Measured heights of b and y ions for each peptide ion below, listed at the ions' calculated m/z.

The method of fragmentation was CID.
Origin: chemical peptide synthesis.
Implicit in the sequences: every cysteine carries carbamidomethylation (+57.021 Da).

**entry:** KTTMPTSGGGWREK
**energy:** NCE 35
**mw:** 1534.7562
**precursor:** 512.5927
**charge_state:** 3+
# m/z (Th), int [%], Ion
1074.533, 4, y_10+
876.432, 3, y_8+
789.400, 6, y_7+
747.371, 2, b_7+
732.379, 2, y_6+
704.338, 100, y_13++
695.333, 20, b_13++
675.357, 3, y_5+
660.339, 2, b_6+
653.814, 42, y_12++
630.811, 2, b_12++
618.336, 2, y_4+
603.290, 7, y_11++
537.770, 30, y_10++
489.244, 2, y_9++
462.238, 3, b_4+
438.720, 7, y_8++
432.257, 2, y_3+
395.204, 8, y_7++
366.693, 4, y_6++
338.182, 2, y_5++
END

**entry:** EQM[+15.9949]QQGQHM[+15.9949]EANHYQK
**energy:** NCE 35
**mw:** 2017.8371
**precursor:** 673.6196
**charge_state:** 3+
# m/z (Th), int [%], Ion
1036.452, 6, y_8+
936.873, 33, b_15++
889.416, 6, y_7+
881.375, 72, y_14++
807.858, 50, y_13++
791.312, 6, b_13++
760.374, 11, y_6+
743.828, 39, y_12++
689.337, 6, y_5+
679.799, 100, y_11++
651.288, 11, y_10++
630.243, 17, b_10++
587.259, 72, y_9++
575.294, 6, y_4+
518.729, 11, y_8++
445.212, 6, y_7++
438.235, 17, y_3+
END

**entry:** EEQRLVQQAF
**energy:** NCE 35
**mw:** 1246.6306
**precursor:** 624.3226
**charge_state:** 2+
# m/z (Th), int [%], Ion
1082.559, 1, b_9+
1011.522, 7, b_8+
883.463, 13, b_7+
861.494, 1, y_7+
755.405, 25, b_6+
705.393, 1, y_6+
656.336, 4, b_5+
592.309, 3, y_5+
543.252, 3, b_4+
541.783, 100, b_9++
506.265, 18, b_8++
493.241, 13, y_4+
442.235, 2, b_7++
365.182, 6, y_3+
328.672, 1, b_5++
259.092, 1, b_2+
237.123, 4, y_2+
END

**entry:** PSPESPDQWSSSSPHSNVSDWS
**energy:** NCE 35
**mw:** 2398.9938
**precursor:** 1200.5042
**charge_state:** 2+
# m/z (Th), int [%], Ion
1989.821, 7, y_18+
1906.820, 2, b_18+
1902.789, 12, y_17+
1807.752, 3, b_17+
1693.709, 3, b_16+
1690.709, 8, y_15+
1606.677, 9, b_15+
1562.651, 12, y_14+
1469.618, 1, b_14+
1376.571, 22, y_13+
1372.565, 11, b_13+
1289.539, 12, y_12+
1285.533, 6, b_12+
1151.978, 2, y_21++
1147.983, 31, b_21++
1115.475, 12, y_10+
1111.469, 8, b_10+
1108.462, 100, y_20++
1059.935, 1, y_19++
1054.943, 88, b_20++
1028.443, 35, y_9+
1024.437, 12, b_9+
997.430, 7, b_19++
995.414, 9, y_18++
953.914, 23, b_18++
951.898, 5, y_17++
931.390, 8, y_8+
904.380, 5, b_17++
847.358, 2, b_16++
838.358, 6, b_8+
803.842, 3, b_15++
794.332, 4, y_7+
710.299, 15, b_7+
707.299, 2, y_6+
688.789, 2, y_13++
498.219, 5, b_5+
411.187, 3, b_4+
END